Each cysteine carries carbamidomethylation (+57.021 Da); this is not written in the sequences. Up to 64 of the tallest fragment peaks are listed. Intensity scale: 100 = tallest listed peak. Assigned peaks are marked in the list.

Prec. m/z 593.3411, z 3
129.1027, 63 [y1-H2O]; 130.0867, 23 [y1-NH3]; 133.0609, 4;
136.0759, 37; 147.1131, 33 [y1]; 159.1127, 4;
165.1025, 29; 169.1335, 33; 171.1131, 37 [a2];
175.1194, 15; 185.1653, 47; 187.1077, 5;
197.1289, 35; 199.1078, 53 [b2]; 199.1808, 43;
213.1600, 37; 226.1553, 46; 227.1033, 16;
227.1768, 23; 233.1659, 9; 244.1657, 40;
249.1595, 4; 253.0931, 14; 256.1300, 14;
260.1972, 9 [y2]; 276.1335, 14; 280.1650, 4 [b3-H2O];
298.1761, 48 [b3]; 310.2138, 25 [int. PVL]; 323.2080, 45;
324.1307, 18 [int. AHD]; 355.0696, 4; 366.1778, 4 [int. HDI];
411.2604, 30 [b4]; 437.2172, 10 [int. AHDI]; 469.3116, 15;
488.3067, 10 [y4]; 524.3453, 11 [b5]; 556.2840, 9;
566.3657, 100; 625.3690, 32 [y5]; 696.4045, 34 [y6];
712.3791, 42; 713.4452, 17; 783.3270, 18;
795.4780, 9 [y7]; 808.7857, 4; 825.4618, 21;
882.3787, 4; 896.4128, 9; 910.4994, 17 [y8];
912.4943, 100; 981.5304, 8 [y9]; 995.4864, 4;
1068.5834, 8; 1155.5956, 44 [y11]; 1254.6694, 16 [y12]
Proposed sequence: TPVLIVSSADVAHDILK
Estimated probability: 99%
Could also be: -
Mods: none; Calculated monoisotopic mass: 1776.9985 Da

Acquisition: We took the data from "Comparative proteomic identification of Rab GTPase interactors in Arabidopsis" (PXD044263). This sample is of Arabidopsis thaliana origin. Sample details: strain: Col-0; material: roots; treatment: naphthyl acetic acid; dose: 5 µM; time: 3 days after treatment (17 days growth); medium: 0.3x Murashige and Skoog, 1% sucrose, liquid; extract: anti-GFP co-immunoprecipitation of crosslinked microsomes. Digested with trypsin. Mass spectrometer used: Q Exactive.